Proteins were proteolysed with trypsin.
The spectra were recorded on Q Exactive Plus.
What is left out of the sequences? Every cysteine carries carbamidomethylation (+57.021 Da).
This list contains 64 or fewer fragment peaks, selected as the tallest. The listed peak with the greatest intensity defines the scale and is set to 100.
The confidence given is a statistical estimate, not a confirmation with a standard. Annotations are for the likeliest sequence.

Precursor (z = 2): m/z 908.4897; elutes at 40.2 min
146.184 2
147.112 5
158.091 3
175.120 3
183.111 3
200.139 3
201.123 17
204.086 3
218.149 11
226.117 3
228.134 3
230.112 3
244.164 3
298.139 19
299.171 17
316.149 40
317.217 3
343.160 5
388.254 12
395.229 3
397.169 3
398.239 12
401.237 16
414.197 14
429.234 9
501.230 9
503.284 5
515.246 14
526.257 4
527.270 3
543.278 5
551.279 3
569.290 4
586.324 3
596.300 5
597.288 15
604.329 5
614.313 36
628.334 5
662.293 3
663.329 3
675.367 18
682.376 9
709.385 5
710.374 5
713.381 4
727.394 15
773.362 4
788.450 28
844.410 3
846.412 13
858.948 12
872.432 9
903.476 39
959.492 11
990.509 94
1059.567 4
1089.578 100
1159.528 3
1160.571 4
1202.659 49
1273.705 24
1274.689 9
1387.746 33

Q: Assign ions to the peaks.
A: 147.11 is y1; 218.15 is y2; 317.22 is y3; 388.25 is y4; 503.28 is y5; 604.33 is y6; 675.37 is y7; 788.45 is y8; 903.48 is y9; 990.51 is y10; 1089.58 is y11; 1202.66 is y12; 1273.71 is y13; 1387.75 is y14; 858.95 is y17++; 201.12 is b2; 316.15 is b3; 429.23 is b4; 543.28 is b5; 614.31 is b6; 727.39 is b7; 200.14 is y2-H2O; 586.32 is y6-H2O; 183.11 is b2-H2O; 298.14 is b3-H2O; 596.30 is b6-H2O; 597.29 is b6-NH3; 709.39 is b7-H2O; 710.37 is b7-NH3; 401.24 is a4; 228.13 is int. IN; 299.17 is int. INA; 343.16 is int. DIN; 398.24 is int. NAIV; 414.20 is int. DINA

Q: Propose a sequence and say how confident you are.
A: VTDINAIVSN[Deamidated]LATDAVAK
Estimated confidence: 0.99